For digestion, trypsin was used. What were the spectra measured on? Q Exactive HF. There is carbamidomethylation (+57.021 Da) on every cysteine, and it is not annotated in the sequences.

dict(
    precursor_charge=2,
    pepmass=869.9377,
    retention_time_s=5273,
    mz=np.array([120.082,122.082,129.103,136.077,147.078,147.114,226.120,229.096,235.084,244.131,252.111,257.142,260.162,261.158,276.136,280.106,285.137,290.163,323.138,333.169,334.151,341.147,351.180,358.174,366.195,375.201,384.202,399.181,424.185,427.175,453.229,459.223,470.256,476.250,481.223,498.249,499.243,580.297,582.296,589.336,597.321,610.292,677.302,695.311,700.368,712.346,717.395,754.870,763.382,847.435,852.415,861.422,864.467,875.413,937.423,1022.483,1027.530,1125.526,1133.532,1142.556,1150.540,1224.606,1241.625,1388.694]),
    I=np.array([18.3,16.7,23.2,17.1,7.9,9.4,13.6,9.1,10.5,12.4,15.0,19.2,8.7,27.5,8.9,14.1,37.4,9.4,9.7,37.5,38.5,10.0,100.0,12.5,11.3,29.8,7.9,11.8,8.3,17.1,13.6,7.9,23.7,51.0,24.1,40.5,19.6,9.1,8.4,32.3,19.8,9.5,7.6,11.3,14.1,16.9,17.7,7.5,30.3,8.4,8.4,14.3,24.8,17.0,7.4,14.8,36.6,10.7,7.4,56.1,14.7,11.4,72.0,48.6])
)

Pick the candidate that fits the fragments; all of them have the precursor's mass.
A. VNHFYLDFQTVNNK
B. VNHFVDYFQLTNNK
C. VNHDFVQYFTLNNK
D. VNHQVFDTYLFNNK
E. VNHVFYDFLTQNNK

(B)

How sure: 0.99
Peak identities: 120.082 immonium F, 129.103 y1-18, 136.077 immonium Y, 147.114 y1, 229.096 internal NN, 244.131 y2-17, 252.111 internal NH, 257.142 internal HF-28, 261.158 y2, 276.136 internal FQ, 285.137 internal HF, 333.169 b3-18, 334.151 b3-17, 351.180 b3, 358.174 y3-17, 375.201 y3, 399.181 internal NHF, 459.223 y4-17, 470.256 a4, 476.250 y4, 481.223 b4-17, 498.249 b4, 580.297 b5-17, 589.336 y5, 597.321 b5, 700.368 y6-17, 712.346 b6, 717.395 y6, 754.870 y12-17(2+), 763.382 y12(2+), 847.435 y7-17, 861.422 precursor-17(2+), 864.467 y7, 875.413 b7, 1022.483 b8, 1027.530 y8, 1125.526 y9-17, 1142.556 y9, 1150.540 b9, 1224.606 y10-17, 1241.625 y10, 1388.694 y11